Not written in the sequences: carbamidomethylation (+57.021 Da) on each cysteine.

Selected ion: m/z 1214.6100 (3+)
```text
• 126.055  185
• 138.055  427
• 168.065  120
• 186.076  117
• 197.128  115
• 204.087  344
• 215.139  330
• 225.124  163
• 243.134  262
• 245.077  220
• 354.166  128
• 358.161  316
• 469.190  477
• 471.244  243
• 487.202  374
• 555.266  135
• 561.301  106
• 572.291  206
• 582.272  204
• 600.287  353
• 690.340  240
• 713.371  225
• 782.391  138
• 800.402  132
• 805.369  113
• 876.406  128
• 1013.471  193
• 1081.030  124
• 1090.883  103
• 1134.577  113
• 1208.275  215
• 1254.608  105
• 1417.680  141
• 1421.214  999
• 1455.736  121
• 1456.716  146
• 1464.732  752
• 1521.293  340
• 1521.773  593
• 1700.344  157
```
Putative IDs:
1. ELEDLLSPLEELVKEQSGTIYLQHADEEREK as its M+1 isotope 90%
PTMs: none
Theoretical neutral mass: 3639.8156 Da
Backbone bonds with an ion: 13 of 30
Species: Homo sapiens
Observed mass: 3640.808 Da (M+1 peak)
Identified fragments: a2+ at 215.139, b2-H2O+ at 225.124, b2+ at 243.134, internal ED at 245.077, b3-H2O+ at 354.166, internal LED at 358.161, b4-H2O+ at 469.190, internal LEDL at 471.244, b4+ at 487.202, y4+ at 561.301, a5+ at 572.291, b5-H2O+ at 582.272, b5+ at 600.287, y5+ at 690.340, b6+ at 713.371, b7-H2O+ at 782.391, b7+ at 800.402, y6+ at 805.369, y7+ at 876.406, y8+ at 1013.471, y18++ at 1081.030, parent-H2O+++ at 1208.275, y10+ at 1254.608, y11+ at 1417.680, y24++ at 1421.214, y25-H2O++ at 1455.736, y25++ at 1464.732

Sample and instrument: Sampled organism(s): Homo sapiens. Cleaved with trypsin. The method of fragmentation was HCD.